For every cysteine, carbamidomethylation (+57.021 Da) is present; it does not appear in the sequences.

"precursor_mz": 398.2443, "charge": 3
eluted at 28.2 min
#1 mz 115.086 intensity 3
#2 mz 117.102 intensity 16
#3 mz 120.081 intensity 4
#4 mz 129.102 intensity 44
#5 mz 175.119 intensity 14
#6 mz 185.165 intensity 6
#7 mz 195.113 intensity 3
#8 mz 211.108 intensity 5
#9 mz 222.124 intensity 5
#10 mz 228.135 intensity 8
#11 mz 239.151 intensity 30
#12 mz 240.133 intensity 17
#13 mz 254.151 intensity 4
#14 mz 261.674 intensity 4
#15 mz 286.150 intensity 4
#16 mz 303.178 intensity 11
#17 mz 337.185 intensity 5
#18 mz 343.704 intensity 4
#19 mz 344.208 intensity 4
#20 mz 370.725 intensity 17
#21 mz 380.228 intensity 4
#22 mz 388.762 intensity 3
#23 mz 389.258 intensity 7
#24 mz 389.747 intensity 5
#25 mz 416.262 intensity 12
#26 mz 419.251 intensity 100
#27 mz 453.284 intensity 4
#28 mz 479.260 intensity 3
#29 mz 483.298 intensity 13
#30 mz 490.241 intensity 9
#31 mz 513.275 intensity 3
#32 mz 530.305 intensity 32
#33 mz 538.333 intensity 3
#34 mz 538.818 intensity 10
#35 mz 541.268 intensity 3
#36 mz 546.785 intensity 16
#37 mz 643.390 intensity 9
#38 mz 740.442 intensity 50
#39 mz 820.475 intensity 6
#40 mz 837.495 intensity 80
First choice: VQKPPLNIQR, probability 0.99
Modifications: none
Elemental formula: C53H93N17O14
Monoisotopic mass: 1191.7088 Da
Error: +1.9 ppm
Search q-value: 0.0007
Neutral mass: 1191.711 Da
Residues the ladder does not order: V1-Q2
Interpreted peaks: 175.119 is y1, 195.113 is internal-PP, 211.108 is b2-NH3, 228.135 is b2, 286.150 is y2-NH3, 303.178 is y2, 370.725 is y6++, 380.228 is b7-H2O++, 416.262 is y3, 419.251 is y7++, 453.284 is b4, 483.298 is y8++, 513.275 is y4-NH3, 530.305 is y4, 538.818 is y9-NH3++, 643.390 is y5, 740.442 is y6, 820.475 is y7-NH3, 837.495 is y7

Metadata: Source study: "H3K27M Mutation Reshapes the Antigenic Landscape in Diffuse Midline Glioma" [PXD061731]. The sample was prepared from Homo sapiens. Recorded for this sample: strain: BT245; material: cells; genotype: H3K27M knockout (mutant H3F3A allele disrupted); health: diffuse midline glioma, H3K27-altered; treatment: untreated; medium: tumour stem medium; extract: HLA class I immunoprecipitation (W6/32). Protease digestion: not performed. Acquired on Orbitrap Exploris 480 with HCD.